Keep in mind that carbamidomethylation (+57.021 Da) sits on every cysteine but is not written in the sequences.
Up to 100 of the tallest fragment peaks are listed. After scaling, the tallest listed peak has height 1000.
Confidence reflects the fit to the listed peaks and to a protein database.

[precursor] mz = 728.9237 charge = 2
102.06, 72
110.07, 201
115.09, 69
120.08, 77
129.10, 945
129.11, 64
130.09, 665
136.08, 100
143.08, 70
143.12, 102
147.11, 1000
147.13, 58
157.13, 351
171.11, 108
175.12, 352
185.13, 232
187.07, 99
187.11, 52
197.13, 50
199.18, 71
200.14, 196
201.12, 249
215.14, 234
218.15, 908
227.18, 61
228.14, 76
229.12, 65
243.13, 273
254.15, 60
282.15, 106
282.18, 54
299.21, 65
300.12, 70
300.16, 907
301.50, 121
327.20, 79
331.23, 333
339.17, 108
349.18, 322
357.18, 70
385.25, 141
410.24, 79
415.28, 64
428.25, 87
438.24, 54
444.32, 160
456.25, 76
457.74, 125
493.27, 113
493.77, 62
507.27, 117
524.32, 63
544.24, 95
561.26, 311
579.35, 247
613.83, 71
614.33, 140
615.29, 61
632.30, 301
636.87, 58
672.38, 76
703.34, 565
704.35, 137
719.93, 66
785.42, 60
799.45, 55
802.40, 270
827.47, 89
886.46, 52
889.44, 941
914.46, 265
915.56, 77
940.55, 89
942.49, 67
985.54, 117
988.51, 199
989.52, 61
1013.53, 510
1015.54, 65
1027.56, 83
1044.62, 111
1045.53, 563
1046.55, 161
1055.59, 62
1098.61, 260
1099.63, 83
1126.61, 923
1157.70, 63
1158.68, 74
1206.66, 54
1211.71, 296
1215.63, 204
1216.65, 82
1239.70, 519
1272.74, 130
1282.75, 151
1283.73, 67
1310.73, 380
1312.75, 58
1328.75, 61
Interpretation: LADLESREVLLAK, almost certain
PTMs: none
Chemical formula: C64H113N17O21
Monoisotopic mass: 1455.8297 Da
Precursor mass error: +2.2 ppm
Explained intensity: 54%
Bonds covered: 11 of 12
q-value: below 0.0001
Protein's organism: Streptomyces peucetius
Stretches of unproven order: S6-R7
Peak identities:
102.06: imm. E
129.10: y1-H2O
129.11: imm. R
130.09: y1-NH3
147.11: y1
157.13: a2
185.13: b2
187.07: int. AD
199.18: int. LL-CO
200.14: y2-H2O
201.12: y2-NH3
218.15: y2
227.18: int. LL
229.12: int. DL
282.15: b3-H2O
300.16: b3
331.23: y3
444.32: y4
457.74: b8++
507.27: b9++
579.35: y10++
636.87: y11++
672.38: y12++
719.93: precursor-H2O++
785.42: b7
914.46: b8
915.56: y8
985.54: a9
1013.53: b9
1044.62: y9
1126.61: b10
1157.70: y10
1211.71: a11
1239.70: b11
1272.74: y11
1310.73: b12
Likely interfering peptide: IEGLGVSVAAPDSSR (2+), giving y1 175.12, b2 243.13, y3 349.18, y5 561.26, y6 632.30, y7 703.34, y8 802.40, y9 889.44, y10 988.51, y11 1045.53

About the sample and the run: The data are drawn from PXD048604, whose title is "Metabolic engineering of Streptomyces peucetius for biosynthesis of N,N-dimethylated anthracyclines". Organism of origin: Streptomyces peucetius subsp. caesius. Cleaved with trypsin. Note that the data were acquired on Q Exactive HF with HCD fragmentation.